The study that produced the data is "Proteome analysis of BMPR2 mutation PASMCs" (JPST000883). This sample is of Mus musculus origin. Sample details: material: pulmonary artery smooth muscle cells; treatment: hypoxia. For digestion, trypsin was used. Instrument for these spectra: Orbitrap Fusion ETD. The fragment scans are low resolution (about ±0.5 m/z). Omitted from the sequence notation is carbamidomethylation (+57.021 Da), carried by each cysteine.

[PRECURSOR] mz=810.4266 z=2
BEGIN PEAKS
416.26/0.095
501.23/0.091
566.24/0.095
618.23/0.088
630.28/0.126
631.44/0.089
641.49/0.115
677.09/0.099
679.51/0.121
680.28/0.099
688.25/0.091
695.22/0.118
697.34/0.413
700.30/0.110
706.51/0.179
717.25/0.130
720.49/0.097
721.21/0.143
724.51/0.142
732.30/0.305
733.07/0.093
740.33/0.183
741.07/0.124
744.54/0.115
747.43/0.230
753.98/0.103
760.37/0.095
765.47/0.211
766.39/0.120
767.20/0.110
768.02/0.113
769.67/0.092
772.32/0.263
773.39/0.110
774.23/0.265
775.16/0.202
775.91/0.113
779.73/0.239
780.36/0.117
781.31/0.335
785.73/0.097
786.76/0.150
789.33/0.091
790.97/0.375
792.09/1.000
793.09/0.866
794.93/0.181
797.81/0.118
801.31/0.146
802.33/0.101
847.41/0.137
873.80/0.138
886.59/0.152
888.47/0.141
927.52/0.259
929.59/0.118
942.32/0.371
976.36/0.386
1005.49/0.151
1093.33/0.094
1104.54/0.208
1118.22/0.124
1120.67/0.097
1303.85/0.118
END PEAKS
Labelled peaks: 501.23 y4-H2O; 618.23 y11++; 697.34 y13++; 732.30 y7; 753.98 y14++; 801.31 precursor-H2O++; 847.41 y8; 888.47 b8; 942.32 b9-NH3; 976.36 y9; 1104.54 y10
Likeliest peptide: LLSAMKEDAAASKER
Confidence: 0.99
Molecular formula: C67H118N20O24S; Error: +2.3 ppm; Bond coverage: 7 of 14; Protein match: Kinectin (Ktn1, Q61595); Location: 343-357; Species: Mus musculus; Neutral mass: 1618.839 Da; Residues whose order the peaks leave open: S3-A4, A9-R15